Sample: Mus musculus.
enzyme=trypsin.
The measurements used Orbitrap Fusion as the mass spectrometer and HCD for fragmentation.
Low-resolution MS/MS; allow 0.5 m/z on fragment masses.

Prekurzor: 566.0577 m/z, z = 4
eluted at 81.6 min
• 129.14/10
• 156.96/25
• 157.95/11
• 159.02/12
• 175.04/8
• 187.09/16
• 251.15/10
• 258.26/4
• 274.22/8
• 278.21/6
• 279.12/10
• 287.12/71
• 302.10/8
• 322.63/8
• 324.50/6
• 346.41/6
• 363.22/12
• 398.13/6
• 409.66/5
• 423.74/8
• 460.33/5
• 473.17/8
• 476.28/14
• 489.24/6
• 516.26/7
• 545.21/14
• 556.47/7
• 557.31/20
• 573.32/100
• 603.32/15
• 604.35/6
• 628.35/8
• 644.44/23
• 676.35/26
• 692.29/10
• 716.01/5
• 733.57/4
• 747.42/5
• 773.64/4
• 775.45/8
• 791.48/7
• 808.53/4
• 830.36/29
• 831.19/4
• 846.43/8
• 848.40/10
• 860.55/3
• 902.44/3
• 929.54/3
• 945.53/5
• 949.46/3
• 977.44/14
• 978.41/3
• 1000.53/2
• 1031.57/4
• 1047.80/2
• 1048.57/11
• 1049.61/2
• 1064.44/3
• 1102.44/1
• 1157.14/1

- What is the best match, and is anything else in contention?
  TIKGFEALIEKEWISFGHR [0.99]

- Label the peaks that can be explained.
  156.96 y1-18 or y2^2 | 159.02 imm. W | 175.04 y1 | 187.09 a2 | 274.22 b5^2 | 302.10 y5^2 | 603.32 y5 | 604.35 y5 isotope | 676.35 b6 | 692.29 y11-18^2 | 747.42 b7 | 773.64 b13^2 | 830.36 b14^2 | 860.55 b8 | 902.44 y7 | 1031.57 y8 | 1102.44 b10